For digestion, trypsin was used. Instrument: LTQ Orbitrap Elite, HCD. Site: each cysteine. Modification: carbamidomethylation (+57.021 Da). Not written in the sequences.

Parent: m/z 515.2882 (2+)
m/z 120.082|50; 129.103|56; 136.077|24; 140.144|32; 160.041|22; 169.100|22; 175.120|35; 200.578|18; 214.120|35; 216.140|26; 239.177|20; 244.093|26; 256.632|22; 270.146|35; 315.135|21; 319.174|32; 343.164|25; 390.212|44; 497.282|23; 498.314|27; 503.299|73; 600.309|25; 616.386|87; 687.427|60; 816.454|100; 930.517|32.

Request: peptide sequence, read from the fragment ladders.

The neutral mass is 1028.562 Da for the 2+ precursor at m/z 515.2882.

Start at 19.018 (water plus a proton) and follow the y series from the C-terminus:
y1 175.120: +156.102 = R
y3 319.174: +144.054 = a gap, perhaps G + S
y4 390.212: +71.038 = A
y5 503.299: +113.087 = L/I
y6 616.386: +113.087 = L/I
y7 687.427: +71.041 = A
y8 816.454: +129.027 = E
Going from the last y ion to the whole peptide (MH+): 213.12 = a gap, perhaps G + R, or N + V

Start at 1.007 (a proton) and follow the b series from the N-terminus:
b2 214.120: +213.113 = a gap, perhaps G + R, or N + V
b3 343.164: +129.044 = E

The steps fix [213.113 Da]EALLA[144.054 Da]R, where a mass stands for residues that they leave open. L is written for L/I.

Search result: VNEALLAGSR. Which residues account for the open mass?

VN weighs 213.111, for the gap of 213.113.
GS weighs 144.053, for the gap of 144.054.
Calculated mass 1028.561 Da; observed 1028.562 Da.

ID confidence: 99%
Peak annotations:
* 175.120 = y1
* 214.120 = b2
* 244.093 = int NE
* 315.135 = int NEA
* 319.174 = y3
* 343.164 = b3
* 390.212 = y4
* 503.299 = y5
* 616.386 = y6
* 687.427 = y7
* 816.454 = y8
* 930.517 = y9